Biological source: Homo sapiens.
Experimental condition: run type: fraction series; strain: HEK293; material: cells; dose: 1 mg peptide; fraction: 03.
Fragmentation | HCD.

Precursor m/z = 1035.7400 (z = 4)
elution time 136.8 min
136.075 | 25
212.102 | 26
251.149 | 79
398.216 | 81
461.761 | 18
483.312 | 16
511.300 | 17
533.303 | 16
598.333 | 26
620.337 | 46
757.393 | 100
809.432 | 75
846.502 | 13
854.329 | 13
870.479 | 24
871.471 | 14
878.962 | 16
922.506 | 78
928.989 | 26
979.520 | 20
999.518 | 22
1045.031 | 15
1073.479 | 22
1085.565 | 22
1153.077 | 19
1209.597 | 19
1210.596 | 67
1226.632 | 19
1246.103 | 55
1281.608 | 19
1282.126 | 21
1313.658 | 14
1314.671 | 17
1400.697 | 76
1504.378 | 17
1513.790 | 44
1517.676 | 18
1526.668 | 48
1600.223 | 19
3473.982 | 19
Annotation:
- y5, 533.303
- y6, 620.337
- y7, 757.393
- y8, 870.479
- y9, 999.518
- y11, 1226.632
- y12, 1313.658
- y13, 1400.697
- y14, 1513.790
- y17 2+, 928.989
- y18 2+, 979.520
- y19 2+, 1045.031
- y21 2+, 1153.077
- y22 2+, 1210.596
- y23 2+, 1246.103
- y24 2+, 1281.608
- b3, 398.216
- b7, 809.432
- internal PN, 212.102
- internal LH, 251.149
- imm Y, 136.075
- y12 13C, 1314.671
Call: HFISPNIYC[Carbamidomethyl]C[Carbamidomethyl]GAGTAADTDMTTQ[Deamidated]LISSNLELHSLSTGR (prob. 0.90)
Share of listed intensity explained: 68%
Taxon: Homo sapiens